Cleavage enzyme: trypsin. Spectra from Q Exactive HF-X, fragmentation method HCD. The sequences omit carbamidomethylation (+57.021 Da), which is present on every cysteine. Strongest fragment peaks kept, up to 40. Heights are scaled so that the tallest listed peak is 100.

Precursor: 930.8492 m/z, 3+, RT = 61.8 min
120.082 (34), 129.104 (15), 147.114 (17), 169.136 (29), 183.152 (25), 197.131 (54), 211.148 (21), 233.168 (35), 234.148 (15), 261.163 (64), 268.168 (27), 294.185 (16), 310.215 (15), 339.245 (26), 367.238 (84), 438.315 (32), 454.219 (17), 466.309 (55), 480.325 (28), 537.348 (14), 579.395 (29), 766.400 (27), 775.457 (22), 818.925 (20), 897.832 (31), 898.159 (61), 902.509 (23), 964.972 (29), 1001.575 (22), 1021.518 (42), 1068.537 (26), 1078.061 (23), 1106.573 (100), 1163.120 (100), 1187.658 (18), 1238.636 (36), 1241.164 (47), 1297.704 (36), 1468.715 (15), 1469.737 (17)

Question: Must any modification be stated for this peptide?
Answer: No modification to report.

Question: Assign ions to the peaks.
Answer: 147.114 [y_1 +K], 294.185 [y_2 +F], 454.219 [y_3 +C], 766.400 [y_7], 818.925 [y_15++], 964.972 [y_17++ +YE], 1021.518 [y_18++ +I], 1078.061 [y_19++ +I], 1106.573 [y_20++ +G], 1163.120 [y_21++ +I], 1241.164 [y_23++ +GV], 1297.704 [y_24++ +L], 197.131 [b_2 +VP], 310.215 [b_3 +L], 367.238 [b_4 +G], 466.309 [b_5 +V], 579.395 [b_6 +I], 129.104 [y_1-H2O], 169.136 [a_2], 339.245 [a_4], 438.315 [a_5], 183.152 [internal PL-CO], 211.148 [internal PL], 268.168 [internal PLG], 480.325 [internal PLGVI], 537.348 [internal PLGVIG], 120.082 [imm F]

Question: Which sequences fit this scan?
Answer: VPLGVIGIIYESRPNVTTDAGALCFK - 0.99

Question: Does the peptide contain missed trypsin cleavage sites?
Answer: Missed cleavages: none.

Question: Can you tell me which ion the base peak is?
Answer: What appears at m/z 1106.573 is y_20++, namely the last 20 residues (GIIYESRPNVTTDAGALCFK), charge 2+.